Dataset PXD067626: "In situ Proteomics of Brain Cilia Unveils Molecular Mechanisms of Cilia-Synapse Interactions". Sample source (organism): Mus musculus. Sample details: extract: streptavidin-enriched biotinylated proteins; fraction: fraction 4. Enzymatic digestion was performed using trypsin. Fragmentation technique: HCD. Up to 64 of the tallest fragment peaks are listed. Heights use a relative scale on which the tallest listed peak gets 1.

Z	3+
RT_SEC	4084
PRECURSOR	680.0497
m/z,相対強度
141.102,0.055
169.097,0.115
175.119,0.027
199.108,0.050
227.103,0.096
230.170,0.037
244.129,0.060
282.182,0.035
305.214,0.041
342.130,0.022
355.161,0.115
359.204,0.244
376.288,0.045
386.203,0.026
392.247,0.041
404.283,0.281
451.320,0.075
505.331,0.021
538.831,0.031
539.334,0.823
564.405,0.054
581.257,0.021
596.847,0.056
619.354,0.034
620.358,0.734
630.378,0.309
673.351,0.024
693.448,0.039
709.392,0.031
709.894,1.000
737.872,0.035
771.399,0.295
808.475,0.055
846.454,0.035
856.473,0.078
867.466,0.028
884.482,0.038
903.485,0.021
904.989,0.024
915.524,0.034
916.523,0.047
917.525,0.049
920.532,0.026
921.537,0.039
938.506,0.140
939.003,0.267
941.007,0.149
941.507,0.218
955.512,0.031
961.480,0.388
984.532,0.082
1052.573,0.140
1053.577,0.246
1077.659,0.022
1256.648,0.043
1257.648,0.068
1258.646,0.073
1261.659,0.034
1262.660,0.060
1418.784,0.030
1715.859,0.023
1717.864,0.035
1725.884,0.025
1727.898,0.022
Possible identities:
1) [TMTpro]-SLDPEDIRDELK[TMTpro], 0.99
Molecular formula: C76[13C]14H150N18[15N]4O30
Calculated monoisotopic mass: 2037.1239 Da
Protein: Metabotropic glycine receptor (Gpr158, Q8C419)
Order not fixed by the main ion series: P4-E5, I7-R8
Ions assigned:
451.320	y1
564.405	y2
693.448	y3
808.475	y4
1077.659	y6
539.334	y6 2+
596.847	y7 2+
1418.784	y9
709.894	y9 2+
392.247	b1
505.331	b2
620.358	b3
846.454	b5
961.480	b6
673.351	b9 2+
737.872	b10 2+
199.108	internal-PE-CO
227.103	internal-PE
342.130	internal-DPE
305.214	cleaved tag